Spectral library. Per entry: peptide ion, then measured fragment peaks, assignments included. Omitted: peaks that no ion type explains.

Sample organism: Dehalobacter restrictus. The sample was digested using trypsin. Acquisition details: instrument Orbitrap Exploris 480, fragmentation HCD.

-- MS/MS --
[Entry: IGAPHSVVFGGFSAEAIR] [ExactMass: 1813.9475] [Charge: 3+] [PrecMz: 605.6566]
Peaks
120.081  1000 imm F
646.353  282 y6
175.119  201 y1
143.118  197 a2
110.071  192 imm H
907.466  148 y9
559.321  139 y5
171.113  136 b2
488.282  133 y4
226.119  130 GAP internal
1136.569  98 y11-NH3
242.150  91 b3
761.431  90 b8
1022.539  73 b11
890.441  70 y9-NH3
359.240  69 y3
850.445  66 y8
159.076  62 SA internal
235.108  55 FS internal
157.134  53 AI-CO internal
662.361  52 b7
793.422  51 y7
185.128  50 AI internal
Probability: 99%